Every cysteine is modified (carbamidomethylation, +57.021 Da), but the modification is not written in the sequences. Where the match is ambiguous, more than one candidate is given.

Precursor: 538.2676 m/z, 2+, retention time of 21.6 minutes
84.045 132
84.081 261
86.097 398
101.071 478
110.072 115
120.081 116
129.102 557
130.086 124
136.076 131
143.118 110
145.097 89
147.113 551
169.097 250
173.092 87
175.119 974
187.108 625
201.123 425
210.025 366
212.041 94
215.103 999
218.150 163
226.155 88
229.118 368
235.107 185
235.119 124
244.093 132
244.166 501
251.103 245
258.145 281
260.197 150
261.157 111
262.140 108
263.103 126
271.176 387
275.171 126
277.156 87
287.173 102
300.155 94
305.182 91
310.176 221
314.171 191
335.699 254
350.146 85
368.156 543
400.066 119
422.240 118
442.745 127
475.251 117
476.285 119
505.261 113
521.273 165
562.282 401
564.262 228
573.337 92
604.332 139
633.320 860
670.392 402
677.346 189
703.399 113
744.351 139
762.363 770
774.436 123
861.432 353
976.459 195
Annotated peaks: 147.113 is y1, 244.166 is y2, 475.251 is y5, 562.282 is y6, 633.320 is y7, 762.363 is y8, 861.432 is y9, 976.459 is y10, 215.103 is b2, 314.171 is b3, 129.102 is y1-H2O, 130.086 is y1-NH3, 226.155 is y2-H2O, 744.351 is y8-H2O, 187.108 is a2, 300.155 is internal VEA, 84.045 is Imm-E-H2O, 84.081 is Imm-K-NH3
First choice: VDVEASSGSPK (99%)
PTMs: none
Chemical formula: C44H74N12O19
Calculated monoisotopic mass: 1074.5193 Da
Precursor mass error: +1.2 ppm
Backbone bonds with an ion: 8 of 10
Protein: Uncharacterized protein (PLOB_00040345, A0ABN8PAS7)
Observed mass: 1074.521 Da
Probably mixed in: ATQAVVAESAK (2+), giving 173.092 is b2, 218.150 is y2, 305.182 is y3, 505.261 is y5, 604.332 is y6, 703.399 is y7, 774.436 is y8

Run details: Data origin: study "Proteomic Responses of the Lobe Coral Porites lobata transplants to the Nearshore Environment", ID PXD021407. organism=Porites lobata. Peptides were produced with trypsin as the protease. Recorded with HCD fragmentation (instrument: Q Exactive).